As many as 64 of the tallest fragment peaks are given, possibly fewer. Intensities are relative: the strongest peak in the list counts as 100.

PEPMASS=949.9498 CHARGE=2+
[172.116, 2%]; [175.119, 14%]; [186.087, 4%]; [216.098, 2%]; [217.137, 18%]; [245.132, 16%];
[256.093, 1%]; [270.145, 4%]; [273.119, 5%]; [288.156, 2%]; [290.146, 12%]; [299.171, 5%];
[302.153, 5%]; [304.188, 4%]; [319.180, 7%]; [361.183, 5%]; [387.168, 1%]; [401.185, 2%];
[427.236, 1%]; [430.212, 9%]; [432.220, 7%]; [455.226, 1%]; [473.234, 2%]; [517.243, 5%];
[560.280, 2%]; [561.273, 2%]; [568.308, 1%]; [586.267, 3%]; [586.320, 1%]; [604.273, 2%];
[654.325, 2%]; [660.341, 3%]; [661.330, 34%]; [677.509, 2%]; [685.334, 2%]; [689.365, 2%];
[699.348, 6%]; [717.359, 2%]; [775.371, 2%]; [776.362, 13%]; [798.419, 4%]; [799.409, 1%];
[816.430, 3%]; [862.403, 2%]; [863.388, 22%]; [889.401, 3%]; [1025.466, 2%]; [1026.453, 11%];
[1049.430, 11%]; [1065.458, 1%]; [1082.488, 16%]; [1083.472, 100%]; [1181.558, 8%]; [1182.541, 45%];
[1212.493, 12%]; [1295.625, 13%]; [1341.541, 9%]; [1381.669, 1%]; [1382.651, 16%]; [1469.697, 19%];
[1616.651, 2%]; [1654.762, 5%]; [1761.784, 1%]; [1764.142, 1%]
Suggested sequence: MLGQSSLVGYSN[Deamidated]TQAAN[Deamidated]R (confidence 0.95)
PTMs: deamidation on N12 and deamidation on N17; Formula: C78H127N23O30S; Calculated monoisotopic mass: 1897.8840 Da; Precursor mass error: +0.6 ppm; Explained intensity: 80%; Bonds covered: 16 of 17; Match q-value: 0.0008; Protein: Phycobilisome 8.9 kDa linker polypeptide, phycocyanin-associated, rod (cpcD, P73202); Organism: Synechocystis sp.; Measured neutral mass: 1897.885 Da
Identified fragments: y(1) (175.12), internal GQ (186.09), internal QS (216.10), a(2) (217.14), b(2) (245.13), internal SSL-H2O (270.15), y(2)-NH3 (273.12), internal SSL (288.16), y(2) (290.15), internal LGQ (299.17), b(3) (302.15), y(3) (361.18), b(4) (430.21), y(4) (432.22), b(5) (517.24), y(5) (560.28), b(6)-H2O (586.27), b(6) (604.27), y(6) (661.33), a(7) (689.37), b(7)-H2O (699.35), b(7) (717.36), y(7) (776.36), b(8)-H2O (798.42), b(8)-NH3 (799.41), b(8) (816.43), y(8) (863.39), y(9) (1026.45), y(10)-H2O (1065.46), y(10) (1083.47), y(11) (1182.54), y(12) (1295.63), y(13) (1382.65), y(14) (1469.70), y(16) (1654.76)

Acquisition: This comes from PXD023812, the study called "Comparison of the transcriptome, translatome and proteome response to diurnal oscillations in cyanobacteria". organism=Synechocystis sp. PCC 6803 substr. GT-I. Protease for the digest: trypsin. Note that the data were acquired on Q Exactive HF with HCD fragmentation.